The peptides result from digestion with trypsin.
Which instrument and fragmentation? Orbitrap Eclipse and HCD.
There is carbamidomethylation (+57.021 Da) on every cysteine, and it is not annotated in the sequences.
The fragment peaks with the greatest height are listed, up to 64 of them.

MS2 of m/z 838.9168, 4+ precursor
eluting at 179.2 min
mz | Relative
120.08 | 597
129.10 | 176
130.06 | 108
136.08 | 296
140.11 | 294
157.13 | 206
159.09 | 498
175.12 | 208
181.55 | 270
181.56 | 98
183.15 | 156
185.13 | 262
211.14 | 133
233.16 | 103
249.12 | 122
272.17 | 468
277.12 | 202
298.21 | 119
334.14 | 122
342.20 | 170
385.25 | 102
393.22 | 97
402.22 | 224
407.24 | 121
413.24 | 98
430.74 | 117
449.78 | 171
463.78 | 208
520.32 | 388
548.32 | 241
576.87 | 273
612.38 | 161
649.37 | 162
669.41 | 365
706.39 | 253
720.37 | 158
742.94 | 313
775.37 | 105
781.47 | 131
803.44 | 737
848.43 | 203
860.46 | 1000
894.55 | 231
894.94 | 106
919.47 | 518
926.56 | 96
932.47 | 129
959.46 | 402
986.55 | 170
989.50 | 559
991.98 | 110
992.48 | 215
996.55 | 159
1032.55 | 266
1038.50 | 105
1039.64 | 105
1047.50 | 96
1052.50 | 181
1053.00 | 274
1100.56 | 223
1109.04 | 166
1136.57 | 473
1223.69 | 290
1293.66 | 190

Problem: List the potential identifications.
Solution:
- ALLDFEDKDGDKVVAGDEWLFEGPGTYIPR, near certain

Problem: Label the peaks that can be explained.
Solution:
860.46 → y8
803.44 → y7
120.08 → imm F
989.50 → y9
159.09 → imm W
1136.57 → y10
272.17 → y2
959.46 → b18²⁺
136.08 → imm Y
1053.00 → b19²⁺ 13C
185.13 → b2
706.39 → y6
548.32 → y4
402.22 → y7²⁺
175.12 → y1
157.13 → a2
277.12 → internal-FE
1052.50 → b19²⁺
342.20 → internal-LLD
1109.04 → b20²⁺
649.37 → y5
183.15 → internal-IP-CO
211.14 → internal-IP
932.47 → b8
334.14 → internal-FEG
249.12 → internal-FE-CO
298.21 → b3
430.74 → y8²⁺
894.94 → b17²⁺
385.25 → y3
413.24 → b4
393.22 → y7-H2O²⁺
1047.50 → b9

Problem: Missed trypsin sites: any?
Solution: The count is 2, after K8 and K12.

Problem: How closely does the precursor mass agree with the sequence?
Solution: The m/z should be 838.9148 in theory, so the error is +2.4 ppm.

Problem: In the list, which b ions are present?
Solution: b2, b3, b4, b8, b9, b17, b18, b19 and b20.

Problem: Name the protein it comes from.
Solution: Major vault protein (MVP, Q14764, Homo sapiens), residues 125 to 154.